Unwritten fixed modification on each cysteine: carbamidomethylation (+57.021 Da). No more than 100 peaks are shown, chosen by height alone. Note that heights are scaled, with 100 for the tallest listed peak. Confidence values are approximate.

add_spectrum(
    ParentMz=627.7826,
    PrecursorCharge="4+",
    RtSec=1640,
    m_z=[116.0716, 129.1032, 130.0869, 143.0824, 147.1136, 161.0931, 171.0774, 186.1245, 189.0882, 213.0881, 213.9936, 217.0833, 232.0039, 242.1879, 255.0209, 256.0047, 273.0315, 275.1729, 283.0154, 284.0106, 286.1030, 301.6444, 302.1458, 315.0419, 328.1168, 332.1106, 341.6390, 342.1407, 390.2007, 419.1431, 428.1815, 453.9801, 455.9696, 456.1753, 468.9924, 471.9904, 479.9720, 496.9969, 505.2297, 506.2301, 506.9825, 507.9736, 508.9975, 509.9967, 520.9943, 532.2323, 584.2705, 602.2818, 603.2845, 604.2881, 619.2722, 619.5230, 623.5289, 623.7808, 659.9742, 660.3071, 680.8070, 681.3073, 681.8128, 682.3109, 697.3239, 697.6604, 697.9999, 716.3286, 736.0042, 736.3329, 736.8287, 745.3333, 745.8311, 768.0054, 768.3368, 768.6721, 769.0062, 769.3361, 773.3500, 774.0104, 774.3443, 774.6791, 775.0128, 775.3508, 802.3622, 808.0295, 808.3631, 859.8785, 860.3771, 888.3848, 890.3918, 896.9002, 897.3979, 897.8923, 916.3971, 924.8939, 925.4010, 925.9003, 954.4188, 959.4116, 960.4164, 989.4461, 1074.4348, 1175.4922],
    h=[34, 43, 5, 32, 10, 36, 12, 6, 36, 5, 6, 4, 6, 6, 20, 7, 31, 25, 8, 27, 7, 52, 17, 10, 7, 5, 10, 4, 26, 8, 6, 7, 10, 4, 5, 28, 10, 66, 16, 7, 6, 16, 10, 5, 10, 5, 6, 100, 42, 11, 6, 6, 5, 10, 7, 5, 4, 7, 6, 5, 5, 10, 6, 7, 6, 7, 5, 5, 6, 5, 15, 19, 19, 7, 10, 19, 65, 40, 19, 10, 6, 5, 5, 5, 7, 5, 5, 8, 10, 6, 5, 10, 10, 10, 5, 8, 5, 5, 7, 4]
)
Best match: STDDLKTEEEGKTDGEGNPDDGAK (prob. 99%)
Mods: none; Calculated monoisotopic mass: 2507.0783 Da; Bond coverage: 16 of 23; Precursor neutral mass: 2507.101 Da; Residues the ladder does not order: S1-T2, T7-E9, G11-K12, G15-E16, G22-A23
Interpreted peaks: y1 = 147.11; y3 = 275.17; y4 = 390.20; y5 = 505.23; y6 = 602.28; y6 2+ = 301.64; y7 = 716.33; y8 = 773.35; y10 = 959.41; y11 = 1074.43; y12 = 1175.49; y14 2+ = 680.81; y15 2+ = 745.33; y18 2+ = 924.89; y20 3+ = 697.32; y22 3+ = 774.01; b2 = 189.09; b4 = 419.14; b5 = 532.23; b17 2+ = 896.90; y1-H2O = 129.10; y1-NH3 = 130.09; y6-H2O = 584.27; b2-H2O = 171.08; b3-H2O = 286.10; b16-NH3 2+ = 859.88; b17-NH3 2+ = 888.38; a2 = 161.09; precursor-NH3 4+ = 623.53; int GK = 186.12; int PD = 213.09; int TD = 217.08; int LK = 242.19; int PDD = 328.12; int TDD = 332.11; int PDDGA = 456.18; y6 2+ 13C = 302.15; y5 13C = 506.23; y6 13C = 603.28; y6 13C2 = 604.29; precursor-NH3 4+ 13C = 623.78; y14 2+ 13C = 681.31; y14 2+ 13C2 = 681.81; y14 2+ 13C3 = 682.31; y20 3+ 13C = 697.66; y20 3+ 13C2 = 698.00; y15 2+ 13C = 745.83; b16-NH3 2+ 13C = 860.38; b17 2+ 13C = 897.40; b17 2+ 13C2 = 897.89; y18 2+ 13C = 925.40; y18 2+ 13C2 = 925.90; y10 13C = 960.42

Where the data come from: The analysed material came from Homo sapiens. Precursor fragmentation: HCD.